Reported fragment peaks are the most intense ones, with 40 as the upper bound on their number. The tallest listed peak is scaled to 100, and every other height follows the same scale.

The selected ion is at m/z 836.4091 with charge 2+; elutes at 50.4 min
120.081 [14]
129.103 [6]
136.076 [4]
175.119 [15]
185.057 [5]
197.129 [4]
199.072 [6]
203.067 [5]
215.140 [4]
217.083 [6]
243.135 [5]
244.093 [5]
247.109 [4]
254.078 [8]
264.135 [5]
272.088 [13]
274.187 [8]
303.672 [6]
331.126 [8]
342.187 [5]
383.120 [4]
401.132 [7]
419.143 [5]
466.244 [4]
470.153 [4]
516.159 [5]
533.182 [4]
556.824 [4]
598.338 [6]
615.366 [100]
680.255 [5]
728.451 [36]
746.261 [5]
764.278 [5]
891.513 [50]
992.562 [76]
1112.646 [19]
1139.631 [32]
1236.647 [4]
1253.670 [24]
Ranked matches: {"DSSENFTYIPMIVR": "99%"}
Calculated mass: 1670.7974 Da
Explained intensity: 84%
Cleavages seen: 9 of 13
Observed mass: 1670.804 Da
Annotation: 615.366 is y5, 992.562 is y8, 891.513 is y7, 728.451 is y6, 1139.631 is y9, 1253.670 is y10, 175.119 is y1, 120.081 is imm. F, 272.088 is b3-H2O, 274.187 is y2, 331.126 is internal-SEN, 401.132 is b4-H2O, 217.083 is internal-SE, 598.338 is y5-NH3, 199.072 is internal-SE-H2O, 516.159 is b5-NH3, 342.187 is internal-IPM, 680.255 is b6, 203.067 is b2, 419.143 is b4, 244.093 is internal-EN, 185.057 is b2-H2O, 764.278 is b7-NH3, 1236.647 is y10-NH3, 533.182 is b5, 136.076 is imm. Y

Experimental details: The sample analysed here came from Burkholderia sp. H5.7(2011). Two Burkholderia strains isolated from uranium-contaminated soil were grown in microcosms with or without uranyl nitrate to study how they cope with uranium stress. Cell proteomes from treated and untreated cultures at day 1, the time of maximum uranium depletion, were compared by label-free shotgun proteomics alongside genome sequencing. Proteolysis was carried out with trypsin. The instrument was Q Exactive.